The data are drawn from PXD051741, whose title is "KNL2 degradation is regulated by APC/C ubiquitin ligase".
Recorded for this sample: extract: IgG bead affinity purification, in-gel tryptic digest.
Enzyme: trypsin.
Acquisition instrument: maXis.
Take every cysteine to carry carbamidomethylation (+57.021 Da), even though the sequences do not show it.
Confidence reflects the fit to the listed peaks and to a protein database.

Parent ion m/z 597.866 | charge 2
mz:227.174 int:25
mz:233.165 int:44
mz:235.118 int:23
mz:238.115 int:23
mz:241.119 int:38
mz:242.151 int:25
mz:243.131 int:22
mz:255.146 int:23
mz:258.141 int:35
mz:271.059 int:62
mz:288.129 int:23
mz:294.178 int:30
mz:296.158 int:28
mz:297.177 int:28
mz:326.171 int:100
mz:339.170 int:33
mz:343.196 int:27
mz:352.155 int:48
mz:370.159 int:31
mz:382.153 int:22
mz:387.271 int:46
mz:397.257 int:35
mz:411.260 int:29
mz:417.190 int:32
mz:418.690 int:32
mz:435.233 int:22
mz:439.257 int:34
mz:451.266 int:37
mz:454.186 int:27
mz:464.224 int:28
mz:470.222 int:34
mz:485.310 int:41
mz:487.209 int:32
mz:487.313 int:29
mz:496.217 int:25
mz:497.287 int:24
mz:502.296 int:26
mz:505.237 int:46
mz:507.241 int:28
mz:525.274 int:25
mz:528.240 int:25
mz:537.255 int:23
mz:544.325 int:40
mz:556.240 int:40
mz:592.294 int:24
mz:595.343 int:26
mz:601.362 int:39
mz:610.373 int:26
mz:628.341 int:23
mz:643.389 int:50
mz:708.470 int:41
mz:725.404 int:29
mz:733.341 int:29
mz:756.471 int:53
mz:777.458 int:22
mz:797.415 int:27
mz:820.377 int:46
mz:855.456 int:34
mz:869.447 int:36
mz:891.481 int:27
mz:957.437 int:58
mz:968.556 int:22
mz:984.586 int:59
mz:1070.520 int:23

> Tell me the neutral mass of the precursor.
It comes to 1193.717 Da, via (m/z − 1.00728) × 2.

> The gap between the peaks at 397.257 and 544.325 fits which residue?
The distance between the peaks is 147.068, which fits the residue mass of phenylalanine (F), 147.068.

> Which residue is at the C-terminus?
Lysine (K).

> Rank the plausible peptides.
LPDILVFHLK (99%)

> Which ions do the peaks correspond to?
- 397.257: y3
- 544.325: y4
- 643.389: y5
- 756.471: y6
- 984.586: y8
- 326.171: b3
- 439.257: b4
- 411.260: a4

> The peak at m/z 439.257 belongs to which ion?
m/z 439.257 = b4; the first 4 residues (LPDI), charge 1+.

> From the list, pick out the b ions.
b3 and b4.